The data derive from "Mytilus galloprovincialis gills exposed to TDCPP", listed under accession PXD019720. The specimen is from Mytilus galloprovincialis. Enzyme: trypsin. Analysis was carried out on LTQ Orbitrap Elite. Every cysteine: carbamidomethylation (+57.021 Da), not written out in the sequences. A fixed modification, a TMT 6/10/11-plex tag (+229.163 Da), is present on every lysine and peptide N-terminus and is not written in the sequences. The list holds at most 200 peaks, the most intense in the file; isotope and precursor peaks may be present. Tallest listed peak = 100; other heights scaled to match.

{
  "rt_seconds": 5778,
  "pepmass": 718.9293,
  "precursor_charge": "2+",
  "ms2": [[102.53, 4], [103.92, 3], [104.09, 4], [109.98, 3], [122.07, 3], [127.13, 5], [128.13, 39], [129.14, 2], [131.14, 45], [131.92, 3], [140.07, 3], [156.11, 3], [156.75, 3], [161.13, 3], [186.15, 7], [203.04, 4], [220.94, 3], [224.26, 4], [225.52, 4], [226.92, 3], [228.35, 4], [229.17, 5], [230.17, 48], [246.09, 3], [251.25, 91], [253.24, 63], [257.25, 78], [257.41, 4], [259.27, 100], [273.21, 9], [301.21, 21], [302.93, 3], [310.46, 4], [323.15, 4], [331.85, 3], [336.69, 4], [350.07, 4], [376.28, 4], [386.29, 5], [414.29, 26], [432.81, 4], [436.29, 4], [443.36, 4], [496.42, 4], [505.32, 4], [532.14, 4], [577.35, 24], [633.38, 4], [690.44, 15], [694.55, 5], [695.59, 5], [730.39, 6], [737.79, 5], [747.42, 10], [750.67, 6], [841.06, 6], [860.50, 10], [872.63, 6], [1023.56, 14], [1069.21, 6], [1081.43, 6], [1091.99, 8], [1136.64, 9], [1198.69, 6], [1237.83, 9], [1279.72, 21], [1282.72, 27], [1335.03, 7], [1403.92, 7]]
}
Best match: AIYINQEK
Assignment confidence: high
PTMs: only the fixed ones
Molecular formula: C60[13C]8H111N13[15N]2O18
Calculated monoisotopic mass: 1435.8441 Da
Precursor mass error: -0.0 ppm
Explained intensity: 34%
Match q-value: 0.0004
From protein: HD domain-containing protein (MGAL_10B050813, A0A8B6E047)
Order not shown by the fragments: none
Fragment assignments: 230.17: cleaved tag; 131.14: reporter ion; 128.13: reporter ion; 414.29: b2; 577.35: b3; 301.21: b1; 690.44: b4; 1023.56: y6; 860.50: y5; 747.42: y4; 273.21: a1; 1136.64: y7; 730.39: y4-NH3; 386.29: a2; 127.13: reporter ion; 633.38: y3; 376.28: y1; 505.32: y2; 129.14: reporter ion